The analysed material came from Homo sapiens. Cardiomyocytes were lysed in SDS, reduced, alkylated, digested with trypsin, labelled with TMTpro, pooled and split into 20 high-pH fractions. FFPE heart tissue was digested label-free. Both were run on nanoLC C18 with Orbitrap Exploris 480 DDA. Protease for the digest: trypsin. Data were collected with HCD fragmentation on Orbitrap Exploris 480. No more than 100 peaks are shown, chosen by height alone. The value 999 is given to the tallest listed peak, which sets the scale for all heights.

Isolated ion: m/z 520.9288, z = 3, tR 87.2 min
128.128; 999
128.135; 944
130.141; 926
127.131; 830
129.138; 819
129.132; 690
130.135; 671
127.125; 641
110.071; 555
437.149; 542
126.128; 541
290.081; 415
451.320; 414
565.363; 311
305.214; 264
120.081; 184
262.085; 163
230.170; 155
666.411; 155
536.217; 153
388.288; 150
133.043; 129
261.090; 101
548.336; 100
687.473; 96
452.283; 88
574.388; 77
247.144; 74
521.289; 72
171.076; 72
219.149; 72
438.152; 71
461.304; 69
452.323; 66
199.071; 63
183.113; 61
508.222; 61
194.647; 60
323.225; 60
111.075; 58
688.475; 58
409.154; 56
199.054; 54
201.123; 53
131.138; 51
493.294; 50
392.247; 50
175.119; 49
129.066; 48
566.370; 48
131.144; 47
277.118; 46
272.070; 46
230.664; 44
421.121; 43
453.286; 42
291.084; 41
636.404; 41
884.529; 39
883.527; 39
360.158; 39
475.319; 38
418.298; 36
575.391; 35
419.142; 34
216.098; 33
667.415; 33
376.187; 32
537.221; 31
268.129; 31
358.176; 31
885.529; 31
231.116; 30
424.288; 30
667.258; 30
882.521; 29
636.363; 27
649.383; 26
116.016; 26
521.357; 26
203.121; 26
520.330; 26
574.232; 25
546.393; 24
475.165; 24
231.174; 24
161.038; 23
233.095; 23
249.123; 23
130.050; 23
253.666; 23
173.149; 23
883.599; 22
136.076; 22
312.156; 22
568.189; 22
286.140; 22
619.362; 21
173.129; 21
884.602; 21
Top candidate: C[+57.0215]EFVMEVTNK[+304.2071], probability 99%
Mods: carbamidomethylation on C1 and a TMTpro tag on K10; Chemical formula: C61[13C]7H110N14[15N]2O21S2; Precursor mass error: -0.2 ppm; Species: Homo sapiens; Measured neutral mass: 1559.765 Da; Stretches of unproven order: C1-E2, E6-V7
Matched peaks:
451.32  y1
565.36  y2
666.41  y3
290.08  b2
437.15  b3
536.22  b4
667.26  b5
548.34  y2-17
649.38  y3-17
272.07  b2-18
419.14  b3-18
262.09  a2
409.15  a3
508.22  a4
173.13  int(VT-28)
183.11  int(VT-18)
201.12  int(VT)
203.12  int(VM-28)
216.10  int(TN)
219.15  int(FV-28)
231.12  int(VM)
233.10  int(ME-28)
247.14  int(FV)
249.12  int(EF-28)
261.09  int(ME)
277.12  int(EF)
358.18  int(EFV-18)
360.16  int(VME)
376.19  int(EFV)
120.08  immonium F
133.04  immonium C(cam)
305.21  intact tag
126.13  reporter
127.13  reporter
127.13  reporter
128.13  reporter
128.14  reporter
129.13  reporter
129.14  reporter
130.14  reporter
130.14  reporter
131.14  reporter
131.14  reporter
291.08  b2 iso1
438.15  b3 iso1
452.32  y1 iso1
537.22  b4 iso1
566.37  y2 iso1
667.42  y3 iso1